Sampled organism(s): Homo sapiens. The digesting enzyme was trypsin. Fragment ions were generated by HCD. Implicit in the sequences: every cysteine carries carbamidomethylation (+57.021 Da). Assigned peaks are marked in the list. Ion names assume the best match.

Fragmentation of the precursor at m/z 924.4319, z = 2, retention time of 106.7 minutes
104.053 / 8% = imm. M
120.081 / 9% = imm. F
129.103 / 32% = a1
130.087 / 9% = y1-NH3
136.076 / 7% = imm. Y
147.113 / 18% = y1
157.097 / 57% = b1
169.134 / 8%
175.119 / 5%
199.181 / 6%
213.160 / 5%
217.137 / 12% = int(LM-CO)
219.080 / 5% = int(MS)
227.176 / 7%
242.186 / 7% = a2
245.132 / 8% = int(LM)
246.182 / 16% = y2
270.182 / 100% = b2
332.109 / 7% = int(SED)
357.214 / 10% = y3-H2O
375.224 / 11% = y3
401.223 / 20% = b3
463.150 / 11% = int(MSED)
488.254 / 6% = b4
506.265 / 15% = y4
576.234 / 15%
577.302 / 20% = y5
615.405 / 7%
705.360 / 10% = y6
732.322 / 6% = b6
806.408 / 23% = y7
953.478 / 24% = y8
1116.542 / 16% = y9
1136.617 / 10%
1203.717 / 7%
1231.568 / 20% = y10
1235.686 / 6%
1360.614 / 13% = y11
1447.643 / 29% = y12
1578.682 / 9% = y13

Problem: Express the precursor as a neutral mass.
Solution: Subtract 1.00728 from the m/z and multiply the result by 2: 1846.849 Da.

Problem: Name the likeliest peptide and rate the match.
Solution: [+43.0058]-LLMSEDYFTQAMEVK (confident, 99%)